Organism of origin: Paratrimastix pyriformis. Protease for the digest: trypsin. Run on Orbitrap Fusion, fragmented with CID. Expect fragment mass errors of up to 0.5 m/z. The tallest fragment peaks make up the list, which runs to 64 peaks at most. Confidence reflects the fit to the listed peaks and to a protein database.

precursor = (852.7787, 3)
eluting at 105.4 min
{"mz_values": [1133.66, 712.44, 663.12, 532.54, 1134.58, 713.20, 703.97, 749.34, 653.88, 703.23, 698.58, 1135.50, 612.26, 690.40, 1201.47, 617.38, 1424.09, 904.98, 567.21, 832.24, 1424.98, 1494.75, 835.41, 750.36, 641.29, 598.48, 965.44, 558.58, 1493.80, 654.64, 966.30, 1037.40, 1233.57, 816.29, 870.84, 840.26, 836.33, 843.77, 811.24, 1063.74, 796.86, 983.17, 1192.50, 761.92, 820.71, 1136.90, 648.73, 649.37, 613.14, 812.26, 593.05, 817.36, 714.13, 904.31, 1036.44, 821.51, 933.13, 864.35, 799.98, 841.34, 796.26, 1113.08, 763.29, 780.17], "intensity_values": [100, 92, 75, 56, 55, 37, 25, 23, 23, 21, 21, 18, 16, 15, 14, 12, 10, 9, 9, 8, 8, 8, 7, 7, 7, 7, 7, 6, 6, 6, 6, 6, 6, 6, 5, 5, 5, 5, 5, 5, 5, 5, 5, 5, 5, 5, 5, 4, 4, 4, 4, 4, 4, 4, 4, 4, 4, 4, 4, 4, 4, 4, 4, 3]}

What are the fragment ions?
  749.34 y(7)
  864.35 y(8)
  965.44 y(9)
  1036.44 y(10)
  1133.66 y(11)
  567.21 y(11)^2
  1493.80 y(14)
  1063.74 b(5)
  532.54 b(5)^2
  612.26 b(6)^2
  663.12 b(7)^2
  1424.09 b(8)
  712.44 b(8)^2
  904.98 b(12)^2
  933.13 b(13)^2
  653.88 b(7)-18^2
  750.36 y(7)+i
  1134.58 y(11)+i
  1424.98 b(8)+i

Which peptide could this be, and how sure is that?
[+229.1629]-K[+229.1629]FTLDC[+57.0215]TVPATDGVMEASR (very high, 99%)

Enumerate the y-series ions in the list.
y7, y8, y9, y10, y11 and y14.